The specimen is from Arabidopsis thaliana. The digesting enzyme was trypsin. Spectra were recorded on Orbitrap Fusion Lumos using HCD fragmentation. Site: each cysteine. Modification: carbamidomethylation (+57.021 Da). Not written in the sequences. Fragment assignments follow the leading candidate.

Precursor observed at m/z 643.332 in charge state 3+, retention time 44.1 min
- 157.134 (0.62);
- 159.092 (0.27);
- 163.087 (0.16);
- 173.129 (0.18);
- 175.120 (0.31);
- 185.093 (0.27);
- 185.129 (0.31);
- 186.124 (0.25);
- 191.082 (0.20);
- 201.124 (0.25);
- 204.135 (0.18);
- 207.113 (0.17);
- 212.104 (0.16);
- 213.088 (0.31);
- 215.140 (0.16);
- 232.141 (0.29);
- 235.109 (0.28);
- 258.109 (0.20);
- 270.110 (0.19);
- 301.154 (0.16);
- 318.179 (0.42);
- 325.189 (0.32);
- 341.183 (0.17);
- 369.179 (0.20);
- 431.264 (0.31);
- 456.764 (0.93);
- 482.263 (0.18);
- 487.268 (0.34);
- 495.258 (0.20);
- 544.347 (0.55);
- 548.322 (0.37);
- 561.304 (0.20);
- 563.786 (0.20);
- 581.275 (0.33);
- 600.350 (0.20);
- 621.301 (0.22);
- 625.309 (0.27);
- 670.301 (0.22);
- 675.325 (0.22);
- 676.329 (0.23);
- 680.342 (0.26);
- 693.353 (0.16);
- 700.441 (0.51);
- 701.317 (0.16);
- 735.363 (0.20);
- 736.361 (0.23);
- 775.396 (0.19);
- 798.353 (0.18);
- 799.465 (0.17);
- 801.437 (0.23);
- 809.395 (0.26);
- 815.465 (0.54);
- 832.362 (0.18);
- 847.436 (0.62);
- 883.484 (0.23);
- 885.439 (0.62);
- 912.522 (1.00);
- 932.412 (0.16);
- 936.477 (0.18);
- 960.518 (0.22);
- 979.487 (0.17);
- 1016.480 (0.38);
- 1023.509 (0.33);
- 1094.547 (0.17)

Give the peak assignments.
157.134: a2; 185.129: b2; 186.124: y2-H2O; 204.135: y2; 270.110: int PDG; 301.154: y3-NH3; 318.179: y3; 369.179: int PDGV; 431.264: y4; 456.764: y9++; 482.263: int PDGVL; 544.347: y5; 700.441: y7; 815.465: y8; 885.439: b9; 912.522: y9; 1016.480: b10

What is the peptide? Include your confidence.
ALDDGKDLGMPDGVLINGK
Confidence in the match: almost certain, 99%